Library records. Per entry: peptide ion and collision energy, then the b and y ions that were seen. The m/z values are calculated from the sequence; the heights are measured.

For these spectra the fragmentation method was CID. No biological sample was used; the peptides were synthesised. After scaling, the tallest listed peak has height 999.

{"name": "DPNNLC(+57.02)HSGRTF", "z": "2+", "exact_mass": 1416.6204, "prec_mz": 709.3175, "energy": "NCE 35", "m_z": [213.087, 267.134, 327.130, 423.235, 441.173, 480.257, 489.235, 546.256, 554.257, 567.289, 576.254, 603.278, 626.778, 651.804, 704.347, 714.288, 851.346, 864.378, 938.378, 977.462, 995.400, 1091.505, 1151.501, 1205.548, 1302.601], "relInt": [1, 1, 3, 9, 9, 28, 3, 31, 29, 60, 30, 70, 51, 999, 16, 1, 20, 76, 14, 21, 4, 29, 1, 6, 1], "ion": ["b2", "y2", "b3", "y3", "b4", "y4", "y8²⁺", "y9²⁺", "b5", "y5", "b10²⁺", "y10²⁺", "b11²⁺", "y11²⁺", "y6", "b6", "b7", "y7", "b8", "y8", "b9", "y9", "b10", "y10", "y11"]}

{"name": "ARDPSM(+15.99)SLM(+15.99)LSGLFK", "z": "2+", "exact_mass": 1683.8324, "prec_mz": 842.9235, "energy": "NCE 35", "m_z": [294.181, 343.172, 381.166, 406.223, 407.265, 440.225, 464.287, 506.281, 511.226, 527.257, 551.319, 567.768, 611.284, 623.315, 639.794, 664.403, 671.841, 674.293, 696.336, 729.354, 761.325, 769.871, 807.405, 811.438, 874.409, 924.522, 1011.554, 1021.444, 1134.528, 1158.590, 1221.560, 1245.622, 1278.582, 1342.675, 1391.666, 1457.701, 1538.734], "relInt": [24, 85, 8, 4, 14, 9, 43, 13, 15, 20, 43, 10, 27, 15, 43, 70, 58, 69, 57, 224, 44, 92, 135, 999, 35, 22, 60, 38, 54, 20, 95, 10, 111, 115, 77, 11, 43], "ion": ["y2", "b3", "b7²⁺", "y7²⁺", "y3", "b4", "y4", "y9²⁺", "b9²⁺", "b5", "y5", "b10²⁺", "b11²⁺", "y11²⁺", "b12²⁺", "y6", "y12²⁺", "b6", "b13²⁺", "y13²⁺", "b7", "b14²⁺", "y14²⁺", "y7", "b8", "y8", "y9", "b9", "b10", "y10", "b11", "y11", "b12", "y12", "b13", "y13", "b14"]}

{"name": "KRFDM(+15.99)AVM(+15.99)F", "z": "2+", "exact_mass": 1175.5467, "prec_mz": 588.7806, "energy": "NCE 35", "m_z": [166.086, 274.153, 285.203, 313.122, 412.190, 432.723, 483.227, 506.241, 524.733, 547.299, 630.263, 694.334, 745.290, 765.371, 864.440, 892.358, 1011.475], "relInt": [7, 2, 47, 540, 103, 290, 112, 893, 211, 634, 302, 88, 4, 115, 999, 30, 21], "ion": ["y1", "b4²⁺", "b2", "y2", "y3", "b7²⁺", "y4", "b8²⁺", "y8²⁺", "b4", "y5", "b5", "y6", "b6", "b7", "y7", "b8"]}

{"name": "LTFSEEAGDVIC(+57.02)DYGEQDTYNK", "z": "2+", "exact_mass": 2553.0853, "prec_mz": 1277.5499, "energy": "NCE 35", "m_z": [424.219, 449.239, 525.267, 640.294, 707.325, 753.314, 768.352, 778.362, 802.849, 835.383, 860.362, 888.873, 897.395, 924.391, 950.410, 954.416, 988.913, 1049.479, 1053.434, 1096.950, 1117.480, 1162.563, 1170.484, 1221.008, 1232.507, 1322.593, 1392.537, 1437.620, 1505.621, 1600.684, 1604.690, 1657.705, 1719.717, 1776.738, 1786.748, 1847.775, 1914.806, 1976.818], "relInt": [47, 21, 130, 93, 17, 6, 112, 57, 14, 41, 32, 22, 112, 27, 183, 516, 21, 184, 86, 54, 273, 425, 177, 71, 374, 69, 999, 98, 657, 210, 239, 33, 147, 331, 123, 169, 38, 111], "ion": ["y3", "b4", "y4", "y5", "b6", "y12²⁺", "y6", "b7", "y13²⁺", "b8", "y14²⁺", "y15²⁺", "y7", "y16²⁺", "b9", "y8", "y17²⁺", "b10", "y18²⁺", "y19²⁺", "y9", "b11", "y20²⁺", "y21²⁺", "y10", "b12", "y11", "b13", "y12", "b14", "y13", "b15", "y14", "y15", "b16", "y16", "b17", "y17"]}

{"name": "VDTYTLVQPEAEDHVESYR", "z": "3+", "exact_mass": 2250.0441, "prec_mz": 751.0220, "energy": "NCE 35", "m_z": [213.111, 215.103, 277.632, 316.150, 327.166, 338.182, 395.696, 425.214, 453.209, 479.214, 517.731, 553.249, 554.257, 580.261, 653.325, 666.297, 693.345, 730.326, 779.860, 790.384, 792.414, 799.870, 836.402, 849.404, 886.926, 905.411, 913.926, 920.472, 957.442, 968.458, 1017.525, 1018.982, 1034.454, 1038.974, 1076.495, 1105.491, 1146.568, 1217.605, 1234.533, 1331.586, 1346.647, 1459.645, 1461.674, 1558.713, 1598.733], "relInt": [1, 5, 1, 44, 2, 4, 20, 13, 10, 30, 11, 27, 20, 36, 20, 638, 219, 477, 999, 18, 98, 1, 516, 5, 920, 12, 3, 62, 2, 240, 5, 304, 6, 4, 60, 8, 3, 2, 1, 44, 1, 3, 1, 1, 1], "ion": ["y3²⁺", "b2", "y4²⁺", "b3", "y5²⁺", "y2", "y6²⁺", "y3", "y7²⁺", "b4", "y8²⁺", "y9²⁺", "y4", "b5", "y5", "y11²⁺", "b6", "y12²⁺", "y13²⁺", "y6", "b7", "b14²⁺", "y14²⁺", "b15²⁺", "y15²⁺", "y7", "b16²⁺", "b8", "b17²⁺", "y16²⁺", "b9", "y17²⁺", "y8", "b18²⁺", "y18²⁺", "y9", "b10", "b11", "y10", "y11", "b12", "y12", "b13", "y13", "b14"]}

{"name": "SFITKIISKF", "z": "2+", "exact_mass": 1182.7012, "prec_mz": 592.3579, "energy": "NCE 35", "m_z": [166.086, 235.108, 289.171, 294.181, 304.194, 348.192, 368.242, 381.213, 402.255, 418.766, 445.771, 449.239, 475.308, 494.297, 509.818, 548.842, 577.334, 607.381, 690.419, 735.476, 803.503, 836.524, 890.535, 949.608, 1018.630, 1096.677], "relInt": [8, 710, 2, 154, 12, 211, 27, 407, 35, 103, 19, 263, 745, 286, 316, 170, 103, 305, 363, 347, 789, 999, 401, 564, 161, 5], "ion": ["y1", "b2", "b5²⁺", "y2", "y5²⁺", "b3", "y6²⁺", "y3", "b7²⁺", "y7²⁺", "b8²⁺", "b4", "y8²⁺", "y4", "b9²⁺", "y9²⁺", "b5", "y5", "b6", "y6", "b7", "y7", "b8", "y8", "b9", "y9"]}

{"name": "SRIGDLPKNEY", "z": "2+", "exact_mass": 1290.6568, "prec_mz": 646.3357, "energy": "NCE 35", "m_z": [182.081, 244.140, 265.140, 311.124, 357.224, 370.208, 382.203, 414.246, 425.167, 434.256, 468.227, 491.277, 529.273, 553.262, 555.799, 602.820, 642.357, 650.314, 739.410, 763.398, 867.505, 878.425, 935.447, 981.548, 1048.531, 1110.590, 1204.632], "relInt": [2, 82, 1, 8, 16, 19, 5, 15, 49, 34, 12, 136, 999, 61, 462, 10, 19, 13, 36, 280, 328, 10, 11, 51, 18, 10, 1], "ion": ["y1", "b2", "b5²⁺", "y2", "b3", "b7²⁺", "y6²⁺", "b4", "y3", "b8²⁺", "y8²⁺", "b9²⁺", "b5", "y4", "b10²⁺", "y10²⁺", "b6", "y5", "b7", "y6", "b8", "y7", "y8", "b9", "y9", "b10", "y10"]}

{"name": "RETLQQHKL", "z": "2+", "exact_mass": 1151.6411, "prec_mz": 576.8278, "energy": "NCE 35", "m_z": [260.197, 286.151, 314.674, 378.704, 383.732, 387.199, 397.256, 434.256, 447.233, 498.777, 500.283, 511.281, 525.314, 628.341, 653.373, 756.400, 766.457, 867.505, 893.459, 996.547, 1021.554], "relInt": [65, 12, 5, 10, 1, 5, 47, 1, 93, 28, 18, 999, 14, 66, 7, 137, 1, 5, 209, 5, 1], "ion": ["y2", "b2", "b5²⁺", "b6²⁺", "y6²⁺", "b3", "y3", "y7²⁺", "b7²⁺", "y8²⁺", "b4", "b8²⁺", "y4", "b5", "y5", "b6", "y6", "y7", "b7", "y8", "b8"]}

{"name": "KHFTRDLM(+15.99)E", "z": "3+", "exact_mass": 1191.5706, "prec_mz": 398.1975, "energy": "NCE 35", "m_z": [148.060, 207.118, 266.161, 295.096, 335.693, 340.158, 408.180, 413.230, 449.748, 464.216, 514.277, 523.207, 523.266, 532.745, 670.378, 679.308, 780.356, 785.405, 898.489, 927.424], "relInt": [280, 2, 24, 39, 21, 33, 35, 11, 178, 43, 311, 999, 999, 411, 1, 7, 14, 4, 1, 1], "ion": ["y1", "b3²⁺", "b2", "y2", "b5²⁺", "y5²⁺", "y3", "b3", "b7²⁺", "y7²⁺", "b4", "y4", "b8²⁺", "y8²⁺", "b5", "y5", "y6", "b6", "b7", "y7"]}

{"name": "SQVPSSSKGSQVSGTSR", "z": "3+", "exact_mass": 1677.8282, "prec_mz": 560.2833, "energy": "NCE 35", "m_z": [175.119, 182.103, 216.098, 254.130, 262.151, 315.166, 363.199, 367.693, 401.209, 411.209, 412.219, 420.220, 429.719, 439.720, 473.235, 499.251, 503.767, 507.252, 537.265, 547.283, 586.799, 590.799, 606.321, 630.315, 634.315, 658.826, 682.842, 709.350, 732.376, 734.379, 752.866, 796.405, 801.410, 821.411, 858.432, 878.433, 945.464, 1073.522, 1172.591], "relInt": [1, 1, 115, 1, 1, 116, 1, 1, 1, 1, 3, 11, 4, 1, 2, 5, 6, 24, 6, 7, 14, 9, 9, 13, 13, 1, 999, 5, 229, 4, 2, 1, 1, 1, 5, 2, 2, 1, 1], "ion": ["y1", "y3²⁺", "b2", "y5²⁺", "y2", "b3", "y3", "y7²⁺", "b8²⁺", "y8²⁺", "b4", "y4", "b9²⁺", "y9²⁺", "b10²⁺", "b5", "y10²⁺", "y5", "b11²⁺", "y11²⁺", "b12²⁺", "y12²⁺", "y6", "b13²⁺", "y13²⁺", "b14²⁺", "y14²⁺", "b15²⁺", "y15²⁺", "y7", "b16²⁺", "y16²⁺", "b8", "y8", "b9", "y9", "b10", "b11", "b12"]}

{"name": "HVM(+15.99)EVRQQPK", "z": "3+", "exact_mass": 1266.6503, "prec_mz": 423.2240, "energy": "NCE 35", "m_z": [147.113, 237.135, 244.166, 257.110, 328.696, 372.224, 378.230, 384.695, 442.751, 448.724, 500.283, 512.753, 513.213, 516.269, 561.280, 565.803, 612.281, 656.384, 755.452, 896.441], "relInt": [73, 134, 108, 44, 130, 69, 999, 211, 60, 23, 74, 687, 687, 367, 242, 187, 22, 26, 6, 3], "ion": ["y1", "b2", "y2", "b4²⁺", "y5²⁺", "y3", "y6²⁺", "b6²⁺", "y7²⁺", "b7²⁺", "y4", "b8²⁺", "b4", "y8²⁺", "b9²⁺", "y9²⁺", "b5", "y5", "y6", "b7"]}

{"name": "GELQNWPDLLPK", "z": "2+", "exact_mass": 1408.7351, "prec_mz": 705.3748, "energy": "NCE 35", "m_z": [244.166, 300.155, 341.710, 357.250, 428.214, 434.750, 470.334, 491.771, 542.257, 555.801, 585.361, 612.343, 676.864, 682.413, 728.336, 825.389, 868.493, 940.416, 982.536, 1053.500, 1110.594, 1166.584, 1223.678, 1263.637], "relInt": [242, 39, 4, 173, 33, 2, 52, 3, 87, 101, 34, 276, 205, 999, 219, 13, 315, 18, 298, 153, 53, 387, 7, 13], "ion": ["y2", "b3", "y6²⁺", "y3", "b4", "y7²⁺", "y4", "y8²⁺", "b5", "y9²⁺", "y5", "y10²⁺", "y11²⁺", "y6", "b6", "b7", "y7", "b8", "y8", "b9", "y9", "b10", "y10", "b11"]}

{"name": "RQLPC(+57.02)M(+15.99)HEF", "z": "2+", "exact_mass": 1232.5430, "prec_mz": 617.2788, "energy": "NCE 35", "m_z": [285.167, 290.115, 295.129, 328.171, 370.131, 398.251, 401.689, 418.657, 432.188, 470.218, 495.304, 534.739, 579.223, 655.334, 739.254, 802.370, 836.307, 939.429, 949.391, 1068.471, 1077.449], "relInt": [37, 1, 10, 3, 104, 261, 3, 1, 55, 245, 15, 999, 27, 54, 22, 114, 191, 83, 9, 2, 3], "ion": ["b2", "y4²⁺", "y2", "b5²⁺", "y5²⁺", "b3", "b6²⁺", "y6²⁺", "y3", "b7²⁺", "b4", "b8²⁺", "y4", "b5", "y5", "b6", "y6", "b7", "y7", "b8", "y8"]}